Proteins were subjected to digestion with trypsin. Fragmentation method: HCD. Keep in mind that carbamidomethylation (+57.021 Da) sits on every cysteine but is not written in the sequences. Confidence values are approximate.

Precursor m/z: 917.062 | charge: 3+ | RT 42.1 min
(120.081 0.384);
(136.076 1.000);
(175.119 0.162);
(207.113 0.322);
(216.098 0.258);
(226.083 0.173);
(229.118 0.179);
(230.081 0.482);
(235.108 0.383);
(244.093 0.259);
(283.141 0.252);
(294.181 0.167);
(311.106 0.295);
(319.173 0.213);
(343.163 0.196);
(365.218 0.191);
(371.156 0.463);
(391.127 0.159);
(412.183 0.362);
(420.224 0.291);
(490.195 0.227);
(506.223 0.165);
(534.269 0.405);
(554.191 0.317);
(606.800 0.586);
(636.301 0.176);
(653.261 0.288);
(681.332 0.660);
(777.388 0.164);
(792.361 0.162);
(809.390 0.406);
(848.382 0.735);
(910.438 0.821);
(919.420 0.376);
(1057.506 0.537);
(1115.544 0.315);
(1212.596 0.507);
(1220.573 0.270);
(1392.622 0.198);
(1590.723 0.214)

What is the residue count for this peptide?
The peptide has 23 residues.

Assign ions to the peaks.
175.119 (y1 +R); 319.173 (y3 +GS); 420.224 (y4 +T); 534.269 (y5 +N); 681.332 (y6 +F); 809.390 (y7 +Q); 910.438 (y8 +T); 1057.506 (y9 +F); 1220.573 (y10 +Y); 1392.622 (y12 +GD); 1590.723 (y14 +PT); 311.106 (b2 +YM[Oxidation]); 554.191 (b4 +NE); 653.261 (b5 +V); 792.361 (y7-NH3); 490.195 (b4-CH4SO); 216.098 (int TN); 226.083 (int NE-H2O); 229.118 (int EV); 244.093 (int NE); 343.163 (int NEV); 371.156 (int PTGD); 391.127 (int M[Oxidation]NE); 506.223 (int NEVY); 120.081 (imm(F)); 136.076 (imm(Y))

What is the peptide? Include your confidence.
YM[Oxidation]NEVYTNQPTGDYFTQFNTGSR
Confidence: 0.99
Close rivals: -